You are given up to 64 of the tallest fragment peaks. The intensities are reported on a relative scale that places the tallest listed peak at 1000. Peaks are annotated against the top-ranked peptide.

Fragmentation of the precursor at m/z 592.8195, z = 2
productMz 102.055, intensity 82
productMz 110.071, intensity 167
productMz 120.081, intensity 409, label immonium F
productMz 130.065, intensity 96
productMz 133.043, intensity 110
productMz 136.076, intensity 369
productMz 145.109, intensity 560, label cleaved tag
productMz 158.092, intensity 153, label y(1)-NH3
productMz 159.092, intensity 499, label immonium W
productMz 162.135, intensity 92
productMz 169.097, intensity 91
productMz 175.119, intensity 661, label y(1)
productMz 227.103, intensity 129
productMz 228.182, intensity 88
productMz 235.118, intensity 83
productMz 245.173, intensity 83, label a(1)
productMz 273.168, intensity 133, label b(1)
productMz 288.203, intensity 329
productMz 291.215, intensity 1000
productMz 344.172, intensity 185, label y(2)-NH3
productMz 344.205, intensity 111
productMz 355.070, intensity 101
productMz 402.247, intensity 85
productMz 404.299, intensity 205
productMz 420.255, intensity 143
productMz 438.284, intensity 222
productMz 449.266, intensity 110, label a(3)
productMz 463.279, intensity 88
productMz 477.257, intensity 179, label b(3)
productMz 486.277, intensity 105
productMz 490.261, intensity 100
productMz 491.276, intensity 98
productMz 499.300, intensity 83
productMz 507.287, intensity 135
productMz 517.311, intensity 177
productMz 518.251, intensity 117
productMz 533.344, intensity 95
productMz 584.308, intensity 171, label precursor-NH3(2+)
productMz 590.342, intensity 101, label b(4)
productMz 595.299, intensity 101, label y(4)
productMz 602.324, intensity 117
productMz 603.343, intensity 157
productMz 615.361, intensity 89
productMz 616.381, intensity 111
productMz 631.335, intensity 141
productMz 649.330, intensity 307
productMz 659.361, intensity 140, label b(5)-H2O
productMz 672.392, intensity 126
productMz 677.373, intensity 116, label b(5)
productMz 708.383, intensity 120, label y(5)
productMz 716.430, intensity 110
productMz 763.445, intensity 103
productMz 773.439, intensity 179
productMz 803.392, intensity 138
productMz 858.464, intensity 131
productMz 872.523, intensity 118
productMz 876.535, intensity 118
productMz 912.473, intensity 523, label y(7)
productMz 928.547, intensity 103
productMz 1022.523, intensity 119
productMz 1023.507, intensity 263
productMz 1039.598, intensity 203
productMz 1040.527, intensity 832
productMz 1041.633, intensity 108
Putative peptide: [iTRAQ4plex]-QGFLSFWR, secure, 98%
Mods: an iTRAQ 4-plex tag on the N-terminus | Formula: C55[13C]3H81N14[15N]O12 | Matched intensity: 34% | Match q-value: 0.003

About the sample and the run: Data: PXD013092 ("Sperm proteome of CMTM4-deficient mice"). Sampled organism(s): Mus musculus. Enzyme: trypsin. What were the spectra measured on? Q Exactive.